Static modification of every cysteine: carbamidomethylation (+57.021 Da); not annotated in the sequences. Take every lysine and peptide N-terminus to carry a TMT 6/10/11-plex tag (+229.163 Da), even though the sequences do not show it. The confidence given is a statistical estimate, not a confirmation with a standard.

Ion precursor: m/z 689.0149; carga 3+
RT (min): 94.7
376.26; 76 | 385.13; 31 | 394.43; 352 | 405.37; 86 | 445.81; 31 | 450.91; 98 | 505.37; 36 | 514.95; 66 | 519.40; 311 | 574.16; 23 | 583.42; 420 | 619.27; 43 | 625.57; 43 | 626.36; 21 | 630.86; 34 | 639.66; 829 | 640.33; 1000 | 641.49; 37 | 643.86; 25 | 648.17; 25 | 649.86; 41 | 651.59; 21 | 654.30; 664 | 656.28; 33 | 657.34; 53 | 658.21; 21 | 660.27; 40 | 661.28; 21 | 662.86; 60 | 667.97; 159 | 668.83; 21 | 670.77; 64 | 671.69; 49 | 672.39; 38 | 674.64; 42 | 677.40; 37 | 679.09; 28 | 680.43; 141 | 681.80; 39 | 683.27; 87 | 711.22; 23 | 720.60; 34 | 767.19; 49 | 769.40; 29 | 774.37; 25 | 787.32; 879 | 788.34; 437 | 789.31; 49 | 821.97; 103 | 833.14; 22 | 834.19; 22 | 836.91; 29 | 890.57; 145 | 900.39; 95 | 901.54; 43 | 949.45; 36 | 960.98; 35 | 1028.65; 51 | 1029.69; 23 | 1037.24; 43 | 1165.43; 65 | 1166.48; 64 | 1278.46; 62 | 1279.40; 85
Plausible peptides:
1) EESEEGFQIPATITER | 99%
PTMs: only the fixed ones | Matched intensity: 51% | Species: Mus musculus | Measured neutral mass: 2064.023 Da
Annotation:
376.26; 76 none | 385.13; 31 none | 394.43; 352 y7++ | 405.37; 86 none | 445.81; 31 none | 450.91; 98 y8++ | 505.37; 36 none | 514.95; 66 y9++ | 519.40; 311 b7++ | 574.16; 23 none | 583.42; 420 b8++ | 619.27; 43 y5 | 625.57; 43 none | 626.36; 21 none | 630.86; 34 none | 639.66; 829 b9++ | 640.33; 1000 none | 641.49; 37 none | 643.86; 25 none | 648.17; 25 none | 649.86; 41 none | 651.59; 21 none | 654.30; 664 none | 656.28; 33 none | 657.34; 53 none | 658.21; 21 none | 660.27; 40 none | 661.28; 21 none | 662.86; 60 none | 667.97; 159 none | 668.83; 21 none | 670.77; 64 none | 671.69; 49 none | 672.39; 38 none | 674.64; 42 none | 677.40; 37 none | 679.09; 28 none | 680.43; 141 none | 681.80; 39 none | 683.27; 87 precursor-H2O+++ | 711.22; 23 none | 720.60; 34 none | 767.19; 49 none | 769.40; 29 y7-H2O | 774.37; 25 b12++ | 787.32; 879 y7 | 788.34; 437 y7 iso1 | 789.31; 49 none | 821.97; 103 b13-H2O++ | 833.14; 22 none | 834.19; 22 none | 836.91; 29 none | 890.57; 145 none | 900.39; 95 y8 | 901.54; 43 y8 iso1 | 949.45; 36 none | 960.98; 35 none | 1028.65; 51 none | 1029.69; 23 none | 1037.24; 43 none | 1165.43; 65 b8 | 1166.48; 64 none | 1278.46; 62 b9 | 1279.40; 85 none

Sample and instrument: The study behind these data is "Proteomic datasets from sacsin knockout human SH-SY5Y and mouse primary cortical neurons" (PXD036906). Origin (species): Mus musculus. Digestion: trypsin. The data were collected using CID fragmentation. Fragment tolerance: 0.5 m/z.